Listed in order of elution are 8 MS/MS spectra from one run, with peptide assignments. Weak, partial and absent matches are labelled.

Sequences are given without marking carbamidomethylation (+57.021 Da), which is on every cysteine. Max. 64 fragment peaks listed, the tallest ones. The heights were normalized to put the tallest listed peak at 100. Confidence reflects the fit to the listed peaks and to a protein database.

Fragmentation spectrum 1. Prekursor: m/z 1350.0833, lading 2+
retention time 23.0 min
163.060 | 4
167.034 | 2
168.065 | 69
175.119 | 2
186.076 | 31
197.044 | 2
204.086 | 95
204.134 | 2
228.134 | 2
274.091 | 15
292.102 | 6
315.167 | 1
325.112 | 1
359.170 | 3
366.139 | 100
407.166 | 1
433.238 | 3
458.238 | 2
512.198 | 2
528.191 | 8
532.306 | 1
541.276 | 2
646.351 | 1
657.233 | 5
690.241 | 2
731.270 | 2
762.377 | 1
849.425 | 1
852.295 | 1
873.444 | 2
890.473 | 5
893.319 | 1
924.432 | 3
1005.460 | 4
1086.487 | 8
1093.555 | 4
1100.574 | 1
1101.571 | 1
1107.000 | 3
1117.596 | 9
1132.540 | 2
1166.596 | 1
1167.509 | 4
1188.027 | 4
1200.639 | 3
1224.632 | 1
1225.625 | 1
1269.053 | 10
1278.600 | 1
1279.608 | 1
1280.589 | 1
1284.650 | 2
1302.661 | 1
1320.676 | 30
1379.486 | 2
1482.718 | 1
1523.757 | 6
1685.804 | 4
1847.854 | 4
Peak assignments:
y2 +GK	204.13
y4 +TQ	433.24
y5 +V	532.31
y6 +N	646.35
y8 +PF	890.47
b2 +VQ	228.13
y3-17	315.17
y8-17	873.44
oxonium HexNAc-2H2O	168.07
oxonium HexNAc-H2O	186.08
oxonium HexNAc	204.09
oxonium HexHexNAc	366.14
oxonium Hex2HexNAc	528.19
Y2^2+	762.38
Y4^2+	924.43
Y5^2+	1005.46
Y0	1117.60
Y1	1320.68
Y2	1523.76
Y3	1685.80
Y4	1847.85
internal-PFN	359.17
internal-PFNV	458.24
Sequences that fit: {"VQPFNVTQGK with an N-glycan of about 1582 Da, composition not settled": 0.90}

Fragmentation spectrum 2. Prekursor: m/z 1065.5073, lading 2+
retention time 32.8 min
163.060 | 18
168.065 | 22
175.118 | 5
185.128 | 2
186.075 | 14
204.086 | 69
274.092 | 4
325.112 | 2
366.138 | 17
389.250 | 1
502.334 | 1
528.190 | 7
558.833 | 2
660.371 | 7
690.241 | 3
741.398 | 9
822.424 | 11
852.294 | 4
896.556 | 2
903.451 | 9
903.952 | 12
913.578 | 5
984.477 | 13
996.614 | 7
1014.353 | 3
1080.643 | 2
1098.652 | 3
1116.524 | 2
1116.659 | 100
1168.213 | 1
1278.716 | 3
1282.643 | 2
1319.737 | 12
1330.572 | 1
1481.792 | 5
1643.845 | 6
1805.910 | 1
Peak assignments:
y1 +R	175.12
y3 +TL	389.25
y4 +L	502.33
b2 +LA	185.13
oxonium HexNAc-2H2O	168.07
oxonium HexNAc-H2O	186.08
oxonium HexNAc	204.09
oxonium HexHexNAc	366.14
oxonium Hex2HexNAc	528.19
Y1^2+	558.83
Y2^2+	660.37
Y3^2+	741.40
Y4^2+	822.42
Y5^2+	903.45
Y0	913.58
Y1	1116.66
Y2	1319.74
Y3	1481.79
Y4	1643.85
Y5	1805.91
Y5^2+ 13C	903.95
Sequences that fit: {"LALN[Glycan:HexNAc2Hex5]LTLR": 0.90}
PTMs: an N-glycan of composition HexNAc2Hex5 on N4
Chemical formula: C87H152N14O46
Monoisotopic mass: 2128.9985 Da
Matched intensity: 82%

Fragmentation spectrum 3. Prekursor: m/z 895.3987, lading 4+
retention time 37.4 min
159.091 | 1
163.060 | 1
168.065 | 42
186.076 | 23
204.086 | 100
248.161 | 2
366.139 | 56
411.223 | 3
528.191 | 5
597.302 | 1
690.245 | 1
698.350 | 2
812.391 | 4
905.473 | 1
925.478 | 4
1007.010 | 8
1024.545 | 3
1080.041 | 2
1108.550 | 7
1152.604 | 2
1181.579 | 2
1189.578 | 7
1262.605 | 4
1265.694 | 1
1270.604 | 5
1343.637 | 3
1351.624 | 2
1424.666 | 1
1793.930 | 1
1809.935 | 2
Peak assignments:
y2 +TK	248.16
y3 +Y	411.22
y4 +W	597.30
y5 +T	698.35
y6 +N	812.39
y7 +L	925.48
y8 +V	1024.55
y9 +Q	1152.60
y10 +L	1265.69
oxonium HexNAc-2H2O	168.07
oxonium HexNAc-H2O	186.08
oxonium HexNAc	204.09
oxonium HexHexNAc	366.14
oxonium Hex2HexNAc	528.19
Y0^2+	905.47
Y1^2+	1007.01
Y1+Fuc^2+	1080.04
Y2^2+	1108.55
Y2+Fuc^2+	1181.58
Y3^2+	1189.58
Y4^2+	1270.60
Y5^2+	1351.62
Y0	1809.94
immonium W	159.09
Sequences that fit: {"LN[Glycan:HexNAc4Hex5Fuc1]DTTLQVLNTWYTK": 0.90}
PTMs: an N-glycan of composition HexNAc4Hex5Fuc1 on N2
Chemical formula: C150H240N24O75
Monoisotopic mass: 3577.5704 Da
Matched intensity: 96%

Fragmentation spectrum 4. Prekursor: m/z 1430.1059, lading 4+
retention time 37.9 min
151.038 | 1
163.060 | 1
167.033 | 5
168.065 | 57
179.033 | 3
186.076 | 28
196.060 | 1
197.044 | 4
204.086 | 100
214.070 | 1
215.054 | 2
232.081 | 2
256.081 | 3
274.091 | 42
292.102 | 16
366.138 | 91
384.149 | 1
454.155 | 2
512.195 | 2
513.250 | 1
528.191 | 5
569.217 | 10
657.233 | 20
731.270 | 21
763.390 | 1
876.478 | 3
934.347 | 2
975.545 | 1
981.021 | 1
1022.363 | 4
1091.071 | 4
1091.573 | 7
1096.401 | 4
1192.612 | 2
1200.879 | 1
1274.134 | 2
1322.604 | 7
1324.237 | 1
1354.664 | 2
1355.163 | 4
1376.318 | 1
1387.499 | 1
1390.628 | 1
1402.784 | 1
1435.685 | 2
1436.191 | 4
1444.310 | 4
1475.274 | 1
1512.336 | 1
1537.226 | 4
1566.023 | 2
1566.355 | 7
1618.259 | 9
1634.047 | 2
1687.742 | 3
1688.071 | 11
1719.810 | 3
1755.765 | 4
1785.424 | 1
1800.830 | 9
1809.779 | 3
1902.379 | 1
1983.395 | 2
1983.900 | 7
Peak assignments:
y4	513.25
y6 +HL	763.39
y7 +L	876.48
y8 +V	975.55
y12	1402.78
oxonium HexNAc-2H2O	168.07
oxonium HexNAc-H2O	186.08
oxonium HexNAc	204.09
oxonium NeuAc-H2O	274.09
oxonium NeuAc	292.10
oxonium HexHexNAc	366.14
oxonium HexHexNAcFuc	512.20
oxonium Hex2HexNAc	528.19
oxonium HexHexNAcNeuAc	657.23
Y1^2+	1091.07
Y2^2+	1192.61
Y4^2+	1354.66
Y5^2+	1435.69
Y1^2+ 13C	1091.57
Y4^2+ 13C	1355.16
Y5^2+ 13C	1436.19
Sequences that fit: {"NSFNISNLLVLHLSHNR carrying about 3738 Da of N-glycan of unsettled composition, taking the precursor as the M+1 isotope peak": 0.90}

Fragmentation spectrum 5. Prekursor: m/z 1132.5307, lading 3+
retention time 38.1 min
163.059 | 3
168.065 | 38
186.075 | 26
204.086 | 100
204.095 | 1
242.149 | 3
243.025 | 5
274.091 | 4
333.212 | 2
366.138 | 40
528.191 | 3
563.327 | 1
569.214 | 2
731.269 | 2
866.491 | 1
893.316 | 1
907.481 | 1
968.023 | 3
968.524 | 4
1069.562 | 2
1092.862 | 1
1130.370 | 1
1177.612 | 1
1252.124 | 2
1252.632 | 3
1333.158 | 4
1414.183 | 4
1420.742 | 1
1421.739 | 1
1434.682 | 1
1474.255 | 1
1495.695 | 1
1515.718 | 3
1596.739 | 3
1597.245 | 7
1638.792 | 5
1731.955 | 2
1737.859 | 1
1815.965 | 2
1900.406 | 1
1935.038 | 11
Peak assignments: no ion series assigned
Sequences that fit: not identified

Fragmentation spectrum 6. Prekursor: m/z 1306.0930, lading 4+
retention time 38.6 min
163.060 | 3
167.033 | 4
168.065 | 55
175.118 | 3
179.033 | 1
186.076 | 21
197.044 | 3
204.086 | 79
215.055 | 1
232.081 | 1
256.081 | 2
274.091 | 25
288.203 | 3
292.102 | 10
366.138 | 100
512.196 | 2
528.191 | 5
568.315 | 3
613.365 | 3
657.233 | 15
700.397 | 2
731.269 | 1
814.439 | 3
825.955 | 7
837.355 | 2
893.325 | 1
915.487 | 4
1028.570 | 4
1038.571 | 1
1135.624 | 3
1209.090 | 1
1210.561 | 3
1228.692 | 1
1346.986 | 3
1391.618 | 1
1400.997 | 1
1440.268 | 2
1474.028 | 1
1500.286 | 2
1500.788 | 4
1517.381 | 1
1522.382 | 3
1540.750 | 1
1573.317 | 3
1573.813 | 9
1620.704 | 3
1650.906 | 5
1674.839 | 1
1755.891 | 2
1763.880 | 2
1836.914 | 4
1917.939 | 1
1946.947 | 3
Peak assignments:
y1 +R	175.12
y2 +L	288.20
y5 +PVE	613.37
y6 +S	700.40
y7 +N	814.44
y8 +T	915.49
y9 +L	1028.57
y11 +TV	1228.69
y15	1650.91
y15^2+	825.96
oxonium HexNAc-2H2O	168.07
oxonium HexNAc-H2O	186.08
oxonium HexNAc	204.09
oxonium NeuAc-H2O	274.09
oxonium NeuAc	292.10
oxonium HexHexNAc	366.14
oxonium HexHexNAcFuc	512.20
oxonium Hex2HexNAc	528.19
oxonium HexHexNAcNeuAc	657.23
Y1^2+	1500.29
Y1+Fuc^2+	1573.32
Y2+Fuc^2+	1674.84
Y4^2+	1763.88
Y1^2+ 13C	1500.79
Y1+Fuc^2+ 13C	1573.81
Sequences that fit: {"RSN[Glycan:HexNAc5Hex6Fuc1NeuAc1]YTPITNVPPEVTVLTNSPVELR": 0.90}
PTMs: an N-glycan of composition HexNAc5Hex6Fuc1NeuAc1 on N3
Chemical formula: C216H354N40O107
Monoisotopic mass: 5220.3489 Da
Matched intensity: 87%

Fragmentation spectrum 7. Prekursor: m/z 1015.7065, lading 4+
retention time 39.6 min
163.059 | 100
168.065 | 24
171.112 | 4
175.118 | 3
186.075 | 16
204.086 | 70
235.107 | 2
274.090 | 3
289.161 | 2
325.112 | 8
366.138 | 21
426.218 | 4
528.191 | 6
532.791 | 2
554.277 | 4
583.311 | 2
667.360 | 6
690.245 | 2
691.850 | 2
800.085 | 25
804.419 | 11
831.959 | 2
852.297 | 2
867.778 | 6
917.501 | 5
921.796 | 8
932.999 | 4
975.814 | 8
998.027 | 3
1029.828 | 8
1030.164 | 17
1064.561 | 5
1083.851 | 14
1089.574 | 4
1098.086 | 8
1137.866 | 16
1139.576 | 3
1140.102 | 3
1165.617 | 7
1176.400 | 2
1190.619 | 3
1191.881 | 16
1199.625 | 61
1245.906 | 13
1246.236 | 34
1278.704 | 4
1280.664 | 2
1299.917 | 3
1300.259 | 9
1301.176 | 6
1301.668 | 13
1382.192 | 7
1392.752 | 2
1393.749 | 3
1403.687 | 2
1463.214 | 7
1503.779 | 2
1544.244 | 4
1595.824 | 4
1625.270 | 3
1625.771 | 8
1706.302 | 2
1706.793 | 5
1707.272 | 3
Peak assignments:
y1 +R	175.12
y2 +N	289.16
y3 +H	426.22
y4 +Q	554.28
y5 +L	667.36
y6 +H	804.42
y7 +I	917.50
y8 +F	1064.56
y8^2+	532.79
y9 +T	1165.62
y9^2+	583.31
y10 +L	1278.70
y11 +N	1392.75
b2 +LG	171.11
oxonium HexNAc-2H2O	168.07
oxonium HexNAc-H2O	186.08
oxonium HexNAc	204.09
oxonium HexHexNAc	366.14
oxonium Hex2HexNAc	528.19
Y1^3+	800.09
Y2^3+	867.78
Y3^3+	921.80
Y4^3+	975.81
Y5^3+	1029.83
Y0^2+	1098.09
Y1^2+	1199.63
Y3^2+	1382.19
Y4^2+	1463.21
Y5^2+	1544.24
internal-SF	235.11
Y5^3+ 13C	1030.16
y11 13C	1393.75
Sequences that fit: {"LGSFEGLVN[Glycan:HexNAc2Hex9]LTFIHLQHNR": 0.90}
PTMs: an N-glycan of composition HexNAc2Hex9 on N9
Chemical formula: C170H271N31O82
Monoisotopic mass: 4058.7989 Da
Matched intensity: 55%

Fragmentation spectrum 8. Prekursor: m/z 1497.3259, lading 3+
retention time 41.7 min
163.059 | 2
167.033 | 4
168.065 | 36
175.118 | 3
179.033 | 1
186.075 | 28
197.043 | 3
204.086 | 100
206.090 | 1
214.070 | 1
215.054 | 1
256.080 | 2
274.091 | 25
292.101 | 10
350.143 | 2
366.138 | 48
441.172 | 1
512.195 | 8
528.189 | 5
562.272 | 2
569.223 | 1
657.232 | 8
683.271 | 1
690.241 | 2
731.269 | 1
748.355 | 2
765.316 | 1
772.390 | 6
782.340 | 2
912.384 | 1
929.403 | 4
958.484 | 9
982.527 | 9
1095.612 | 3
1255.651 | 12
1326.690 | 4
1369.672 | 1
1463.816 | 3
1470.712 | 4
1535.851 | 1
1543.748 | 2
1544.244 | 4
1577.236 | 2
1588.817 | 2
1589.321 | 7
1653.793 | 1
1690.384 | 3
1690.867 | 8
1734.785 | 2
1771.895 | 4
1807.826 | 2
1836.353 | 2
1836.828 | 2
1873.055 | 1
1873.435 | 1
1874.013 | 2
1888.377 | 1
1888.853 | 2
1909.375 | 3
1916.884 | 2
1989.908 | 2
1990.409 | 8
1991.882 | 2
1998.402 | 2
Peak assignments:
y1 +R	175.12
y5	562.27
y6 +W	748.36
y8 +PI	958.48
y11 +PSI	1255.65
y12 +A	1326.69
b6	683.27
b7 +V	782.34
b8 +F	929.40
b7-17	765.32
b8-17	912.38
oxonium HexNAc-2H2O	168.07
oxonium HexNAc-H2O	186.08
oxonium HexNAc	204.09
oxonium HexHexNAc	366.14
oxonium HexHexNAcFuc	512.20
oxonium Hex2HexNAc	528.19
Y1^2+	1470.71
Y1+Fuc^2+	1543.75
internal-PNND	441.17
Y1+Fuc^2+ 13C	1544.24
Sequences that fit: {"NPNNDQVFPNGTLAPSIPIWGGSWR carrying about 1753 Da of N-glycan of unsettled composition": 0.90}

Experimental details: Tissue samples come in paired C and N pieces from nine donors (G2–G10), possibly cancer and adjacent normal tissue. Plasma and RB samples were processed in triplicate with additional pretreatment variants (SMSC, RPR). Proteolysis was carried out with trypsin. These are HCD spectra.